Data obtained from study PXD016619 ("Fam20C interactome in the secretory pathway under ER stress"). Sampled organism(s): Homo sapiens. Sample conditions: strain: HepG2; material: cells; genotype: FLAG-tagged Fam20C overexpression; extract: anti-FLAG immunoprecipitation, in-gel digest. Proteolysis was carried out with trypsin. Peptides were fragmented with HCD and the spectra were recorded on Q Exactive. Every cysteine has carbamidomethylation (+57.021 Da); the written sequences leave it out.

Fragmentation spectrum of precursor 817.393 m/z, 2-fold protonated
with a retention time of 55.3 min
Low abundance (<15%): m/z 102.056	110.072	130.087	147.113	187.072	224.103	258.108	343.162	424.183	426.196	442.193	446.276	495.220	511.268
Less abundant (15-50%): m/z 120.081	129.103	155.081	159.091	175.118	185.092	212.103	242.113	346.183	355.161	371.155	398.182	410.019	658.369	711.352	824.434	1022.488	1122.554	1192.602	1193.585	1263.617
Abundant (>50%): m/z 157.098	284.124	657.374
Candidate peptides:
1) SPGEAAVDSYPNWLK [firm, 99%]
Modifications: none
Calculated mass: 1632.7784 Da
Backbone bonds with an ion: 8 of 14
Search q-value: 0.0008
Source protein: Extracellular serine/threonine protein kinase FAM20C (FAM20C, Q8IXL6)
Position in protein: 214-228
Protein's organism: Homo sapiens
Termini: one end was not made by the enzyme
Residues whose order the peaks leave open: S1-P2, A6-V7, D8-Y10, P11-N12, W13-L14
Fragment annotation:
147.113,y1
446.276,y3
657.374,y5
1022.488,y8
1192.602,y10
185.092,b2
242.113,b3
371.155,b4
442.193,b5
129.103,y1-H2O
130.087,y1-NH3
224.103,b3-H2O
424.183,b5-H2O
495.220,b6-H2O
157.098,a2
343.162,a4
155.081,int PG
187.072,int GE
212.103,int PN
258.108,int GEA
284.124,int PGE
355.161,int PGEA
398.182,int PNW
426.196,int PGEAA
511.268,int PNWL
102.056,imm. E
159.091,imm. W